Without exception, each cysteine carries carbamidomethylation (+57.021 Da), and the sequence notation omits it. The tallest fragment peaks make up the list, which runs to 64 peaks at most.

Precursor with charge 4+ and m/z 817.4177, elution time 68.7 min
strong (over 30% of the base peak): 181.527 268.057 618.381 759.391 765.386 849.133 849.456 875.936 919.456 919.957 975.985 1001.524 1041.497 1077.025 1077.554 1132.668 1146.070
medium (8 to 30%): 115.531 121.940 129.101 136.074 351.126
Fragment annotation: y5 = 618.381; y15^2 = 875.936; y16^2 = 919.456; y17^2 = 975.985; y19^2 = 1077.025; b7 = 759.391; b9 = 1001.524; y16^2 isotope = 919.957
Rank 1: EKVSSIDLEIDSLSSLLDDMTKNDPFKAR
ID confidence: 0.90
Alternative assignments: none close
PTMs: none; Formula: C140H232N36O51S; Calculated mass: 3265.6388 Da; Error: +0.9 ppm; Matched intensity: 46%; Bonds covered: 7 of 28; Neutral mass: 3265.642 Da; Residues the ladder does not order: E1-D7, L8-E9, D11-S12, S15-D24, P25-R29

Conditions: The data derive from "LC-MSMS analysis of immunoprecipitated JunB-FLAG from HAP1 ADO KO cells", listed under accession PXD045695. Origin (species): Homo sapiens. Sample conditions: strain: HAP1; material: cells; genotype: ADO knockout, transfected with JUNB-FLAG plasmid; health: chronic myelogenous leukemia derived cell line; treatment: non-targeting control siRNA; dose: 25 nM siRNA; medium: IMDM; extract: JUNB-FLAG immunoprecipitation (Flag-Trap), Arg-C digest. Instrument = Orbitrap Eclipse; fragmentation = HCD.